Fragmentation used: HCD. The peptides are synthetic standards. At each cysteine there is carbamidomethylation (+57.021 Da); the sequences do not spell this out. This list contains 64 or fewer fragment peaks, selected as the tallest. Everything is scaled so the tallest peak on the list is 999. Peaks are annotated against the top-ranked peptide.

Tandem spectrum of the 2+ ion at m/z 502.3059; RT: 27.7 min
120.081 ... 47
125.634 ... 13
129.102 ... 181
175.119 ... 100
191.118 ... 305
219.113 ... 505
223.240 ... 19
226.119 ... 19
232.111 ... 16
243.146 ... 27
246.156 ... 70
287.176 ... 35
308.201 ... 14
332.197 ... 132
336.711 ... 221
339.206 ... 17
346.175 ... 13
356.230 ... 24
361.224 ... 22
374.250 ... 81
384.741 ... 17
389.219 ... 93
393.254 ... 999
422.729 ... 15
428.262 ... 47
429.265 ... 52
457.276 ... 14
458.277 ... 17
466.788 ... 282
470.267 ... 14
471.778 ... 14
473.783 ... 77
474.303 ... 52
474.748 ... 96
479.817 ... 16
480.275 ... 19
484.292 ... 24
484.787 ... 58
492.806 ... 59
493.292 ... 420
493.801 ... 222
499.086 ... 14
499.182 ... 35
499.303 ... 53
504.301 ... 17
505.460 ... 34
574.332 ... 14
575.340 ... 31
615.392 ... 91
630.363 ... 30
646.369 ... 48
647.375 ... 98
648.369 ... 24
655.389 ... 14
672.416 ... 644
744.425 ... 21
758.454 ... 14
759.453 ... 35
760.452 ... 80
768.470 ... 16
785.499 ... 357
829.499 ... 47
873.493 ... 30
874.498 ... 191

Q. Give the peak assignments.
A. 175.119 y1 +R, 246.156 y2 +A, 374.250 y3 +K, 615.392 y5 +LQ, 308.201 y5^2, 672.416 y6 +G, 336.711 y6^2, 785.499 y7 +L, 393.254 y7^2, 466.788 y8^2 +F, 219.113 b2 +AF, 332.197 b3 +L, 389.219 b4 +G, 630.363 b6 +LQ, 758.454 b7 +K, 829.499 b8 +A, 243.146 y4-NH3^2, 655.389 y6-NH3, 768.470 y7-NH3, 384.741 y7-NH3^2, 458.277 y8-NH3^2, 484.292 b5-H2O, 191.118 a2, 361.224 a4, 120.081 imm. F

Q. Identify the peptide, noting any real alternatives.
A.
1) AFLGLQKAR: 0.99

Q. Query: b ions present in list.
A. b2, b3, b4, b6, b7 and b8.

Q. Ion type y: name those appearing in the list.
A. y1, y2, y3, y5, y6, y7 and y8.

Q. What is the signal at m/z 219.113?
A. m/z 219.113 is due to b2, that is, the first 2 residues (AF), charge 1+.

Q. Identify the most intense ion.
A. That's y7^2 at m/z 393.254, in other words the last 7 residues (LGLQKAR), charge 2+.